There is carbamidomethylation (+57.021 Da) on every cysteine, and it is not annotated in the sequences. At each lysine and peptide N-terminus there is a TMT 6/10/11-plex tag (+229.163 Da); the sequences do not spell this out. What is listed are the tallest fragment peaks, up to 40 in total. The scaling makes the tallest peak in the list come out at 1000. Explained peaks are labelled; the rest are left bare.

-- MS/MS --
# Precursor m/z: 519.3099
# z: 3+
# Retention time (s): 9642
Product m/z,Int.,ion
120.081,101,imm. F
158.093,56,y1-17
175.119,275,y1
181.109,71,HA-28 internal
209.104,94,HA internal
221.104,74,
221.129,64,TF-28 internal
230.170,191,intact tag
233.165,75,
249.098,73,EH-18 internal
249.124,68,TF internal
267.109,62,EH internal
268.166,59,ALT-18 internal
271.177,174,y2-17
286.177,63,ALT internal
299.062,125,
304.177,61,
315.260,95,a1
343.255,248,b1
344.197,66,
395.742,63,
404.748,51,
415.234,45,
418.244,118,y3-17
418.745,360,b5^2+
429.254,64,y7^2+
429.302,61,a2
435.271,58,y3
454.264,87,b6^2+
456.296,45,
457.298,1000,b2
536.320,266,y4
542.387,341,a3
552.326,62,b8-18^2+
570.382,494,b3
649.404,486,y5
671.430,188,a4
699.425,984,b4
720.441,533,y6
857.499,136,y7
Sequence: INIEHALTFLR, very high, 99%
Calculated monoisotopic mass: 1554.9085 Da | Precursor mass error: -0.4 ppm | Species: Homo sapiens | Measured neutral mass: 1554.908 Da

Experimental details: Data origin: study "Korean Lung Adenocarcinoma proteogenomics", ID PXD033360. Sample species: Homo sapiens. Sample conditions: material: lung tissue; clinical group: never-smoker lung adenocarcinoma without EGFR or ALK alteration; extract: tryptic peptides, high-pH reversed-phase fraction, global proteome; fraction: 24. Digestion was done with trypsin. Acquired on Q Exactive with HCD.